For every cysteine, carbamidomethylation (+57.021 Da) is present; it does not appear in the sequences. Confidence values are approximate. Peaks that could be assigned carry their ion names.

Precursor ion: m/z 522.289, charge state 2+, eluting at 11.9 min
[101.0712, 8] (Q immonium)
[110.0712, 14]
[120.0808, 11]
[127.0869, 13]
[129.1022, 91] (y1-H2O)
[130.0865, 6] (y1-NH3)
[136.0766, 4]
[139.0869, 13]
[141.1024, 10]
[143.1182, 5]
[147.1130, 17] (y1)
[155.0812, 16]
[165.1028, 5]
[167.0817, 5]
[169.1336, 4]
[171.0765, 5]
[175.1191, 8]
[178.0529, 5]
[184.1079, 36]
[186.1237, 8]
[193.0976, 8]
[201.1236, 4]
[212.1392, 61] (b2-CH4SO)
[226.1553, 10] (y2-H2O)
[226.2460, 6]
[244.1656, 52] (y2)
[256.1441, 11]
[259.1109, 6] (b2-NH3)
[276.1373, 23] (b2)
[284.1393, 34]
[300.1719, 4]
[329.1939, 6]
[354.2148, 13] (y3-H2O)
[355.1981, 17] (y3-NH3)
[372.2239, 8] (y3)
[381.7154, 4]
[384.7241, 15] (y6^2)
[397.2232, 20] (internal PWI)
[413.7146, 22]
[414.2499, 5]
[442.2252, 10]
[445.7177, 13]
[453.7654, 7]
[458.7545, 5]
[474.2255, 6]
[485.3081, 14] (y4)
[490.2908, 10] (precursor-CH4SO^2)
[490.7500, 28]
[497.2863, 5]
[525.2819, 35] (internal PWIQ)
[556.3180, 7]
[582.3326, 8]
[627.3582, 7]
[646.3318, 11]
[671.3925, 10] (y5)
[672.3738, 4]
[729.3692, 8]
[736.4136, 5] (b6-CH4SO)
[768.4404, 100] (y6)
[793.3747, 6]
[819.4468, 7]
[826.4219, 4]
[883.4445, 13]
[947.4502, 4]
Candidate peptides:
1. M(ox)KPWIQPK | 99%
Modified residues: oxidation on M1
Intensity explained: 56%
Bond coverage: 6 of 7
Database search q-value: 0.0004
Protein: Alpha-S2-casein (CSN1S2, P02663)
Taxon: Bos taurus
Neutral mass: 1042.563 Da
Peptide ends: one end was not made by the enzyme
Stretches of unproven order: M1-K2

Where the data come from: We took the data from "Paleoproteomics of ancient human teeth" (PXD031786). The sample derives from Homo sapiens. Protein cleavage by trypsin. The instrument in this experiment was Orbitrap Exploris 480.